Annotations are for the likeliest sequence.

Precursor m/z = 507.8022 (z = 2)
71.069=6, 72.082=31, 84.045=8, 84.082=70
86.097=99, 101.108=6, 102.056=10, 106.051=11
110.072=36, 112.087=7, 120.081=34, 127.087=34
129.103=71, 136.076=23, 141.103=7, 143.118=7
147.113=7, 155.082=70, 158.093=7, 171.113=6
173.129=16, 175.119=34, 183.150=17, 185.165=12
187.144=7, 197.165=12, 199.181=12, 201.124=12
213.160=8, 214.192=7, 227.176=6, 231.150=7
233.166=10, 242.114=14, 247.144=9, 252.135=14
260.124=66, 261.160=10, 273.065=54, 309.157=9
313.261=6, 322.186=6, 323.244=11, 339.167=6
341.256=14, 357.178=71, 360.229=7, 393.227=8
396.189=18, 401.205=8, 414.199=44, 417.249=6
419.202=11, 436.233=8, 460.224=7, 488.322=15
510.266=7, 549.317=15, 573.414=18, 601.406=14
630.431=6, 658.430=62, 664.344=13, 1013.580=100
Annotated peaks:
106.051  y1+
260.124  y3+
357.178  y4+
414.199  y5+
341.256  b3+
488.322  b4+
601.406  b5+
658.430  b6+
242.114  y3-H2O+
339.167  y4-H2O+
396.189  y5-H2O+
323.244  b3-H2O+
101.108  a1+
214.192  a2+
313.261  a3+
573.414  a5+
630.431  a6+
252.135  int(GPP)
309.157  int(GPPG)
360.229  int(IVF)
417.249  int(VFIG)
72.082  imm. V
84.082  imm. K-NH3
86.097  imm. L/I
120.081  imm. F
Peptide candidates:
1) KIVFIGPPGS: high, 99%
Modifications: none
Elemental formula: C49H79N11O12
Calculated monoisotopic mass: 1013.5910 Da
Mass error: -1.1 ppm
Backbone bonds with an ion: 6 of 9
Observed mass: 1013.590 Da
Peptide ends: one end was not made by the enzyme

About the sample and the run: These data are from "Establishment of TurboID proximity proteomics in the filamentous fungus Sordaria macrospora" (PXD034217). Taxonomy: Sordaria macrospora. Experimental condition: material: mycelium; medium: Sordaria Westergaard's medium with 50 nM biotin and 40 mg/L arginine; time: 4 days growth; treatment: biotin boost 10 µM, 30 min; extract: biotin affinity purification (Strep-Tactin). Proteolysis: trypsin. Instrument for these spectra: Q Exactive HF. These are deconvoluted peaks, so an ion of higher charge, the precursor included, can appear at its 1+ m/z.